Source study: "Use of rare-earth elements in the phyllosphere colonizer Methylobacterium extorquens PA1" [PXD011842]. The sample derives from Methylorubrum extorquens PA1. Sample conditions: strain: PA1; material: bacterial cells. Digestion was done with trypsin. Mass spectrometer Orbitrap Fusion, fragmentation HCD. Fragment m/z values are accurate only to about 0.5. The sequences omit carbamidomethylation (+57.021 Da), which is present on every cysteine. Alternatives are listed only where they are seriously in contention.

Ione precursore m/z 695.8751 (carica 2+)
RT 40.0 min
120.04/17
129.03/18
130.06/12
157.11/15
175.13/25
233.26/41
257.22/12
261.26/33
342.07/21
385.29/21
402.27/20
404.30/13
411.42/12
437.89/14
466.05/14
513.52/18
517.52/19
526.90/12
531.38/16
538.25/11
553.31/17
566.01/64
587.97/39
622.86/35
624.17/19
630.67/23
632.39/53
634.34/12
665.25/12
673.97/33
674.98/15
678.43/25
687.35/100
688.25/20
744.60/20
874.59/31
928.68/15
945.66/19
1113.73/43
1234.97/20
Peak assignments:
  687.35 p-H2O++
  566.01 y10++
  632.39 y5
  233.26 a2
  261.26 b2
  874.59 y7
  175.13 y1
  630.67 b6
  385.29 y3-NH3
  402.27 y3
  945.66 y8
  517.52 b5
  513.52 y4-H2O
  531.38 y4
  157.11 y1-H2O
  437.89 y7++
Rank 1: FIGQAIETEARR
Match confidence: 99%
Mods: none; Chemical formula: C60H99N19O19; Calculated monoisotopic mass: 1389.7365 Da; Error: -0.6 ppm; Cleavages seen: 8 of 11; Residues the ladder does not order: F1-I2, G3-Q4, A10-R11